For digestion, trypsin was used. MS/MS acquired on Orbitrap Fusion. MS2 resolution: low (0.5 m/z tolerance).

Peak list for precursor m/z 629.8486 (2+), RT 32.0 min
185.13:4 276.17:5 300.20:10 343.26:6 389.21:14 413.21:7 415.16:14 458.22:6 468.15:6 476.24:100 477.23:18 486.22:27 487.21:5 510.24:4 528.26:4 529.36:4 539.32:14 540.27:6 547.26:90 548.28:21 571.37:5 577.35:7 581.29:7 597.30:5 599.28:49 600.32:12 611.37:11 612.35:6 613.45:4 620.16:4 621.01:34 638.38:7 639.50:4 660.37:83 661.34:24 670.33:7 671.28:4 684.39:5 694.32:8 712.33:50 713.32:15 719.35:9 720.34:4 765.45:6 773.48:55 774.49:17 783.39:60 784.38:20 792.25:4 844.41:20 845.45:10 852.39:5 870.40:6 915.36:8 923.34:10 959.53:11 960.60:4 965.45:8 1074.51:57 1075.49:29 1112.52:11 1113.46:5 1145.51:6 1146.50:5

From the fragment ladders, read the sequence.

Given a precursor m/z of 629.8486 and a charge of 2+, the neutral mass equals 1257.683 Da.

y ladder from the C-terminus, baseline water + proton = 19.018:
y2 276.17: +257.15 = possibly A + W, or C(+57.02) + P, or E + K/Q, or R + T (order not shown)
y3 389.21: +113.04 = L/I
y4 476.24: +87.03 = S
y5 547.26: +71.02 = A
y6 660.37: +113.11 = L/I
y7 773.48: +113.11 = L/I
y8 844.41: +70.93 = A
y9 959.53: +115.12 = D
y10 1074.51: +114.98 = D
y11 1145.51: +71.00 = A
From the last y ion to the intact peptide (MH+): 113.18 = L/I

b ladder (N-terminus first), start = proton (1.007):
b2 185.13: +184.12 = possibly A + L/I, or P + S (order not shown)
b3 300.20: +115.07 = D
b4 415.16: +114.96 = D
b5 486.22: +71.06 = A
b6 599.28: +113.06 = L/I
b7 712.33: +113.05 = L/I
b8 783.39: +71.06 = A
b9 870.40: +87.01 = S
b11 1112.52: +242.12 = possibly E + L/I, or K/Q + N (order not shown)
Step from the last b ion to MH+ less water: 128.16 = K/Q

b 1112.52 plus y 276.17 differs from the neutral mass plus two protons by 128.99 = E

The peptide comes out as LADDALIASIEK, calculated mass 1257.682 Da. Telling L from I or K from Q takes more than these masses.

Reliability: 99%
Fragment annotation: 185.13 = b2; 276.17 = y2; 300.20 = b3; 389.21 = y3; 415.16 = b4; 468.15 = b5-H2O; 476.24 = y4; 477.23 = y4 iso1; 486.22 = b5; 487.21 = b5 iso1; 547.26 = y5; 548.28 = y5 iso1; 571.37 = a6; 581.29 = b6-H2O; 599.28 = b6; 600.32 = b6 iso1; 621.01 = precursor-H2O 2+; 660.37 = y6; 661.34 = y6 iso1; 684.39 = a7; 694.32 = b7-H2O; 712.33 = b7; 713.32 = b7 iso1; 765.45 = b8-H2O; 773.48 = y7; 774.49 = y7 iso1; 783.39 = b8; 784.38 = b8 iso1; 844.41 = y8; 845.45 = y8 iso1; 852.39 = b9-H2O; 870.40 = b9; 959.53 = y9; 960.60 = y9 iso1; 965.45 = b10-H2O; 1074.51 = y10; 1075.49 = y10 iso1; 1112.52 = b11; 1113.46 = b11 iso1; 1145.51 = y11; 1146.50 = y11 iso1